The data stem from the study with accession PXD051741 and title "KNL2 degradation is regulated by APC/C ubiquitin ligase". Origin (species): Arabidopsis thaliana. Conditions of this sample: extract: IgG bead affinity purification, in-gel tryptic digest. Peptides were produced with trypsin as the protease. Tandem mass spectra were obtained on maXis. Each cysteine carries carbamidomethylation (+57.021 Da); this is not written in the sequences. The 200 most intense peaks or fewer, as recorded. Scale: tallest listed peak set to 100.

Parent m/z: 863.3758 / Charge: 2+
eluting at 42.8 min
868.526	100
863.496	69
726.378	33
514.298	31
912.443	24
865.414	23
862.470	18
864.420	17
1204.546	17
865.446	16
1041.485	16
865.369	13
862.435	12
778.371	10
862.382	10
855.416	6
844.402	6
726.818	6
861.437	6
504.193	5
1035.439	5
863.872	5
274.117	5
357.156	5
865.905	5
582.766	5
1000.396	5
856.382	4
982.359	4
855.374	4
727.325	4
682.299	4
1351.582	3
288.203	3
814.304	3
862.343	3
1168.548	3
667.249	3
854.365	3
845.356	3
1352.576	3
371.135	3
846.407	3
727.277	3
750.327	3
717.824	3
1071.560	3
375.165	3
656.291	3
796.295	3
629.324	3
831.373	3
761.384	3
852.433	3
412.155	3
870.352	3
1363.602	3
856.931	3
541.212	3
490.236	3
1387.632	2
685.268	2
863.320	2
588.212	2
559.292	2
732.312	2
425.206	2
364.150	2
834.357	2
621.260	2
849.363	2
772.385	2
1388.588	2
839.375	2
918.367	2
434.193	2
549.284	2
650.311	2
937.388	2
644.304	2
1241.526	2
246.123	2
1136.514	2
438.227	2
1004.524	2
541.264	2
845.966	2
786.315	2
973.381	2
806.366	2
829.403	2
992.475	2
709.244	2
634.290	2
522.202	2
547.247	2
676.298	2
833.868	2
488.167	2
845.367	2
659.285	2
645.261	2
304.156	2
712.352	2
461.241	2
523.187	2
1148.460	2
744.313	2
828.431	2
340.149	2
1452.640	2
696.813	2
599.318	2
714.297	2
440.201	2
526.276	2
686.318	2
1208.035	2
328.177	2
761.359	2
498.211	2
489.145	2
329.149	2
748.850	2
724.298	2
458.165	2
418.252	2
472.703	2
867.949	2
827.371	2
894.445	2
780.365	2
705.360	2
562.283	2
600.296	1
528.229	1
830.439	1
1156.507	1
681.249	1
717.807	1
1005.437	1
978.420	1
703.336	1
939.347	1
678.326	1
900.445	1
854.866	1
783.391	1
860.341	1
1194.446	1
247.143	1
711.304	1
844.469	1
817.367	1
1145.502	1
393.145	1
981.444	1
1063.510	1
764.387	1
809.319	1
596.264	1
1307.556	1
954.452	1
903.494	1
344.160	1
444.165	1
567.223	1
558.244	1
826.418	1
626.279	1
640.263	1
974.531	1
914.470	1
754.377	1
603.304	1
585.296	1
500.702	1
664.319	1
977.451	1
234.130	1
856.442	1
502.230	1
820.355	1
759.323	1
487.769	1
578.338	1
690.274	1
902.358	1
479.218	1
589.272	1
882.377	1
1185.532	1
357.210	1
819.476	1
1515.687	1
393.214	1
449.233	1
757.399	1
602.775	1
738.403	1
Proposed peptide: SWTM[Oxidation]YEGEPDPELR
Reliability: 99%
Other candidates: none in contention
PTMs: oxidation on M4; Formula: C75H108N18O27S
Fragment ions: a2 at 246.123, b2 at 274.117, y2 at 288.203, b3-H2O at 357.156, b3 at 375.165, internal TM[Oxidation]Y at 412.155, b4-H2O at 504.193, y4 at 514.298, b4 at 522.202, y10(2+) at 602.775, y5 at 629.324, b5-H2O at 667.249, y11(2+) at 676.298, b5 at 685.268, y12-H2O(2+) at 717.807, y6 at 726.378, y12(2+) at 726.818, y12(2+) 13C at 727.325, a6 at 786.315, b6-H2O at 796.295, b6 at 814.304, parent-CH4SO(2+) at 831.373, parent-H2O(2+) at 854.365, parent-H2O(2+) 13C at 854.866, y7 at 855.416, y8 at 912.443, b8-H2O at 982.359, y9 at 1041.485, b10-CH4SO at 1148.460, b10-H2O at 1194.446, y10 at 1204.546, y11 at 1351.582, y11 13C at 1352.576, y12 at 1452.640